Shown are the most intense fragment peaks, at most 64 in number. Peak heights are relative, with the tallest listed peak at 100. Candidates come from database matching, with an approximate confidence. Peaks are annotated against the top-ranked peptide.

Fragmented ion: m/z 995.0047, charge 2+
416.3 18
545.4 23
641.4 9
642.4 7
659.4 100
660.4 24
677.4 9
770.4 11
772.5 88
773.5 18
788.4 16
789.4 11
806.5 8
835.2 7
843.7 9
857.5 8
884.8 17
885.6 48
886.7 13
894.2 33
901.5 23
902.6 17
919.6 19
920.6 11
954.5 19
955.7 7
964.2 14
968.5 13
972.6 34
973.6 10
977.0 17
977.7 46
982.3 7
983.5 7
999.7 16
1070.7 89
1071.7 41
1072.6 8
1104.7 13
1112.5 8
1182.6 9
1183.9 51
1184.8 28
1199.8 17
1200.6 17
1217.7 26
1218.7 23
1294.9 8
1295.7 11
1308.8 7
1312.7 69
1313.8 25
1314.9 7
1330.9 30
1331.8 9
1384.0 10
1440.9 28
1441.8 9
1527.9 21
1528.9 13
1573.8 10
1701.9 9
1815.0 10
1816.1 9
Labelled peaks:
416.3 → y4
545.4 → y5 +E
659.4 → y6 +N
772.5 → y7 +I
885.6 → y8 +I
999.7 → y9 +N
1070.7 → y10 +A
1183.9 → y11 +L
1312.7 → y12 +E
1440.9 → y14 +GA
1527.9 → y15 +S
843.7 → y17++ +GT
894.2 → y18++ +T
677.4 → b8
919.6 → b10 +EL
1217.7 → b13 +ANI
1330.9 → b14 +I
1573.8 → b16 +NE
1701.9 → b18 +GA
1815.0 → b19 +L
641.4 → y6-H2O
1295.7 → y12-NH3
788.4 → b9-H2O
901.5 → b10-H2O
972.6 → b11-H2O
660.4 → y6 isotope
773.5 → y7 isotope
789.4 → b9-H2O isotope
886.7 → y8 isotope
902.6 → b10-H2O isotope
920.6 → b10 isotope
973.6 → b11-H2O isotope
1071.7 → y10 isotope
1184.8 → y11 isotope
1218.7 → b13 isotope
1313.8 → y12 isotope
1331.8 → b14 isotope
1441.8 → y14 isotope
1528.9 → y15 isotope
1816.1 → b19 isotope
Best candidate: MATGTSGAELANIINEGALR - 99%
Modifications: none; Intensity explained: 78%; Cleavages seen: 15 of 19

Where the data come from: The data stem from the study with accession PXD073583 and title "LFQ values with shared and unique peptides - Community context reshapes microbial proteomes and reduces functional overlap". Synthetic consortia of gut-derived bacteria were grown as single cultures, pairwise cultures and four-member communities in YCFA medium with wheat straw fiber or fructose as the carbon source. Proteomes of cell pellets and supernatants were profiled to test how community partners, versus carbon source, shape each species' protein abundance and functional overlap. The sample: medium: YCFA medium. The peptides result from digestion with trypsin. Ion dissociation was performed by CID. Fragment masses are of low resolution, good to about 0.5 m/z.